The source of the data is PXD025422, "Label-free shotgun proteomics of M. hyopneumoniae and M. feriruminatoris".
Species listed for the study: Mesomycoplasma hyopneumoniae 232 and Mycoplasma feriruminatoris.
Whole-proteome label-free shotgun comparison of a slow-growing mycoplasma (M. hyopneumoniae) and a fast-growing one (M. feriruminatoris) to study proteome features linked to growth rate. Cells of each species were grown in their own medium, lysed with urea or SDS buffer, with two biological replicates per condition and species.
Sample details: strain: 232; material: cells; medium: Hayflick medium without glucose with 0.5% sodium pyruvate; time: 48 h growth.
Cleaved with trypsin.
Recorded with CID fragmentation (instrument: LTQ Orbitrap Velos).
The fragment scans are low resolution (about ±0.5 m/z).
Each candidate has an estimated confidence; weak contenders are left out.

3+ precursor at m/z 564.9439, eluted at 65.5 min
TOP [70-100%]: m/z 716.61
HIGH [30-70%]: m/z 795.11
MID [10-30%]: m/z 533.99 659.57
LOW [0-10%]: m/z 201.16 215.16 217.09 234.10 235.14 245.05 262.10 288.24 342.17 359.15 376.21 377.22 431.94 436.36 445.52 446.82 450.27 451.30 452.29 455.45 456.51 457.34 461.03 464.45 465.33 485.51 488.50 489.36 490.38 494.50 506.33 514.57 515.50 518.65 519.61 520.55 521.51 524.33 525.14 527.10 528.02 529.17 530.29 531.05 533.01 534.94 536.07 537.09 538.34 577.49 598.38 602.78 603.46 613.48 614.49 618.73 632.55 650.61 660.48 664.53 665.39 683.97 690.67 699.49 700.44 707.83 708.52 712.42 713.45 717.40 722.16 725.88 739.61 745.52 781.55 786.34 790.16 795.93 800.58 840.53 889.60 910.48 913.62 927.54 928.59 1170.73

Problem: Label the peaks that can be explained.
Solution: 431.94 is y7^2, 659.57 is y11^2, 790.16 is y13^2, 603.46 is b5, 699.49 is b6-17, 234.10 is a2, 262.10 is y2 or b2, 602.78 is b10^2 or y10^2, 700.44 is b6-17 iso1

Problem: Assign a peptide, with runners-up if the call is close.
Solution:
1. NFNLNLDRESIDDK - confident

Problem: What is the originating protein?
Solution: Uncharacterized protein (mhp478, Q600H7, Mesomycoplasma hyopneumoniae), residues 254 to 267.

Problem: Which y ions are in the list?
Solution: y7, y11 and y13.